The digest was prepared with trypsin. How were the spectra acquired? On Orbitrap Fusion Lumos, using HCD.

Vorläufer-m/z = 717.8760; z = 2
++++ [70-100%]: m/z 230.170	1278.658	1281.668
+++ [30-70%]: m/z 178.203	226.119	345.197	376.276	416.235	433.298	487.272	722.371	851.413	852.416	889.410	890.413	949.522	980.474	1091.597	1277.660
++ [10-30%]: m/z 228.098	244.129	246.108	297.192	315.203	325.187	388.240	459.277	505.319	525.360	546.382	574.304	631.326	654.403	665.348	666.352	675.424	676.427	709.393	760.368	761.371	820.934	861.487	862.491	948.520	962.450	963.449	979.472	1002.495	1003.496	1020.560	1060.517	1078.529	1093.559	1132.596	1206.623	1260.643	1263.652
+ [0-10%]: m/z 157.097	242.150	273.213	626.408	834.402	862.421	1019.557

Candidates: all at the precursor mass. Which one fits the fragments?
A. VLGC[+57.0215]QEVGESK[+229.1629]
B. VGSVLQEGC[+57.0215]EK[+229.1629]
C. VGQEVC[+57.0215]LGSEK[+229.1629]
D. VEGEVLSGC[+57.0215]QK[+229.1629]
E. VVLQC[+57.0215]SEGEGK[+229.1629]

Choose B, VGSVLQEGC[+57.0215]EK[+229.1629]. The matched b and y ions number 1 for A, 9 for B, 4 for C, 3 for D and 2 for E.

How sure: almost certain, 99%
Annotation: [(376.276, "y1 +K[+229.1629]"), (505.319, "y2 +E"), (665.348, "y3 +C[+57.0215]"), (722.371, "y4 +G"), (851.413, "y5 +E"), (979.472, "y6 +Q"), (1278.658, "y9 +SVL"), (157.097, "b2 +VG"), (244.129, "b3 +S"), (962.450, "y6-NH3"), (1260.643, "y9-H2O"), (226.119, "b3-H2O"), (325.187, "b4-H2O"), (230.170, "cleaved tag"), (963.449, "y6-NH3 isotope")]